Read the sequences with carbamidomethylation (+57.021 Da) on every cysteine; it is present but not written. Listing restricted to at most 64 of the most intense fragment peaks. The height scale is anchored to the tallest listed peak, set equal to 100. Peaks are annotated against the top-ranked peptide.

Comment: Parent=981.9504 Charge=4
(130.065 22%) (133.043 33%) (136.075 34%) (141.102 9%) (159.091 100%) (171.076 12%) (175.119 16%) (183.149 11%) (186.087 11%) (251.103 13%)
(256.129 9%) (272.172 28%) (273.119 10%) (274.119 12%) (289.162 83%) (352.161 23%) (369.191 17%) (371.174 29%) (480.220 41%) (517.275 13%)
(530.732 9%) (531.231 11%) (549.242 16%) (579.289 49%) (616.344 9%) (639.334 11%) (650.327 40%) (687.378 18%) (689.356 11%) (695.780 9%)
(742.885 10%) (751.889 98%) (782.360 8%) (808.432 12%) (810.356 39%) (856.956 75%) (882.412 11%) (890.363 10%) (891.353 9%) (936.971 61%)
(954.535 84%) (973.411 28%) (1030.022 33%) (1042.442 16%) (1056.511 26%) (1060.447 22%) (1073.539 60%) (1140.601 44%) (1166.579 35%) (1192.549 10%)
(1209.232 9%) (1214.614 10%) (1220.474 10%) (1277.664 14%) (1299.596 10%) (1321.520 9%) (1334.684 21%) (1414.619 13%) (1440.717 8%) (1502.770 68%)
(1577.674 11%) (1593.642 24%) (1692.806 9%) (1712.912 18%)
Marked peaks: 175.119 is y1, 289.162 is y2, 517.275 is y4, 616.344 is y5, 687.378 is y6, 954.535 is y9, 1140.601 is y11, 1277.664 is y12, 639.334 is y12++, 1334.684 is y13, 1502.770 is y15, 751.889 is y15++, 808.432 is y16++, 1712.912 is y17, 856.956 is y17++, 936.971 is y18++, 1030.022 is y20++, 1073.539 is y21++, 1166.579 is y22++, 352.161 is b3, 480.220 is b4, 579.289 is b5, 650.327 is b6, 810.356 is b7, 973.411 is b8, 1060.447 is b9, 530.732 is b9++, 1220.474 is b10, 1321.520 is b11, 1593.642 is b14, 890.363 is b15++, 1042.442 is b29+++, 742.885 is y15-H2O++, 695.780 is b12-H2O++, 782.360 is a7, 186.087 is internal GQ, 251.103 is internal YS, 273.119 is internal SGQ, 274.119 is internal WS, 371.174 is internal CPL, 549.242 is internal PAGHGE, 133.043 is immonium C(cam), 136.075 is immonium Y, 159.091 is immonium W, 531.231 is b9++ isotope
Sequence: DVHQVACYSCTSGQWSSVCPLPAGHGEPGIAVLDNR
Conf.: 0.99
Modified residues: only the fixed ones
Explained intensity: 85%
Bond coverage: 26 of 35
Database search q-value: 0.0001
Source protein: Kelch-like protein 22 (KLHL22, Q53GT1)
Position in protein: 510-545
Protein's organism: Homo sapiens

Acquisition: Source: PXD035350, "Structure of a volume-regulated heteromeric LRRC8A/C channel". The study's record names Homo sapiens and Mus musculus. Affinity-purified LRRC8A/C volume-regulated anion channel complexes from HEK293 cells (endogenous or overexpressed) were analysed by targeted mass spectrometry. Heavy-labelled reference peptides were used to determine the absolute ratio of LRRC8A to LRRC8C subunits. Cleavage enzyme: trypsin. Instrument used: Orbitrap Exploris 480.